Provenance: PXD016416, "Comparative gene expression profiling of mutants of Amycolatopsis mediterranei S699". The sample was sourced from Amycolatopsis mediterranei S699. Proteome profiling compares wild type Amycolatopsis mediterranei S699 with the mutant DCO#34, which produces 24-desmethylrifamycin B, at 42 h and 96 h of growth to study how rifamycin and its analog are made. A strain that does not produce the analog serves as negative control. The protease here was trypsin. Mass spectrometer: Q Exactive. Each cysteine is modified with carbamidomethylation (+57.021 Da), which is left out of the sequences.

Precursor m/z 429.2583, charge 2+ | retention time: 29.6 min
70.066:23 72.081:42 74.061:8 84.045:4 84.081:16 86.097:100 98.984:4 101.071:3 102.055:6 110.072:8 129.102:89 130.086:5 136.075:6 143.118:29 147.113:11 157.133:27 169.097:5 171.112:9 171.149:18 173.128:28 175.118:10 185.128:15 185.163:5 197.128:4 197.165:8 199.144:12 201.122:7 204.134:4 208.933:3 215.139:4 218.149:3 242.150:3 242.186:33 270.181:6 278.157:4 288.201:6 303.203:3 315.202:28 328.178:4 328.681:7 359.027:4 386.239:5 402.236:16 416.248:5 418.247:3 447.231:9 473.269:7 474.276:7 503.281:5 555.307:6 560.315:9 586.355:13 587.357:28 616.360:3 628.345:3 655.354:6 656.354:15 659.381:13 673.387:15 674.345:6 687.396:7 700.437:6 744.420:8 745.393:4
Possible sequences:
1. LAGLTPSAK - confident
Mods: none
Theoretical neutral mass: 856.5018 Da
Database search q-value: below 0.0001
Protein match: FAD-dependent oxidoreductase (RAM_00990, A0A9R0NQD1)
Protein positions: 208-216
Neutral mass: 856.502 Da
Residues the ladder does not order: P6-S7
Identified fragments:
* 86.10 = immonium L/I
* 129.10 = y1-18
* 157.13 = a2
* 70.07 = immonium P
* 84.08 = immonium K-17
* 402.24 = y4
* 656.35 = y7-17
* 673.39 = y7
* 185.13 = b2
* 147.11 = y1
* 74.06 = immonium T
* 744.42 = y8
* 201.12 = y2-17
* 328.68 = y7-17(2+)
* 503.28 = y5
* 130.09 = y1-17
* 218.15 = y2
* 242.15 = b3
* 616.36 = y6